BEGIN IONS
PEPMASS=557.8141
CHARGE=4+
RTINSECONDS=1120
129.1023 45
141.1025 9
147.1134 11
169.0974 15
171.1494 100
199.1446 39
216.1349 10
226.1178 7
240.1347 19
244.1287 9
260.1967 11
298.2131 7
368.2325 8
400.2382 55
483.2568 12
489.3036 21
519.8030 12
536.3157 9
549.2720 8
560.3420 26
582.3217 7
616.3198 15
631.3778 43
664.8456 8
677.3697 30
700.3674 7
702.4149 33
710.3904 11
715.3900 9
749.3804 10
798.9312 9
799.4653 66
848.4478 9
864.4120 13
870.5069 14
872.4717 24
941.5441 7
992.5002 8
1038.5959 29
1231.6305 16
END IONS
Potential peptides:
1. VVASKFDTVDKPAAPAAATQLK [secure]
Mass error: +2.7 ppm
Matched intensity: 84%
Species: Methanococcus maripaludis
Order taken from the database: A3-K5, D7-T8, V9-K11, T19-Q20
Peaks accounted for: y1-H2O = 129.1023 | int. PA-CO = 141.1025 | y1 = 147.1134 | int. PA = 169.0974 | a2 = 171.1494 | b2 = 199.1446 | int. SK = 216.1349 | int. PAA = 240.1347 | int. DK = 244.1287 | y2 = 260.1967 | int. KPAA = 368.2325 | y8 2+ = 400.2382 | y4 = 489.3036 | y11 2+ = 519.8030 | y5 = 560.3420 | y6 = 631.3778 | y20 3+ = 677.3697 | y7 = 702.4149 | y21 3+ = 710.3904 | b14 2+ = 715.3900 | y16 2+ = 798.9312 | y8 = 799.4653 | b8 = 848.4478 | y9 = 870.5069 | y17 2+ = 872.4717 | y10 = 941.5441 | y11 = 1038.5959

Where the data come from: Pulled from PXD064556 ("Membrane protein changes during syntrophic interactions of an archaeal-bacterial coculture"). Species listed for the study: Nitratidesulfovibrio vulgaris str. Hildenborough and Methanococcus maripaludis S2. Conditions of this sample: treatment: monoculture; material: whole cells; medium: CCMA medium, anaerobic, 37 °C; time: stationary phase. Protein cleavage by trypsin. MS instrument: Orbitrap Exploris 480 | fragmentation: HCD.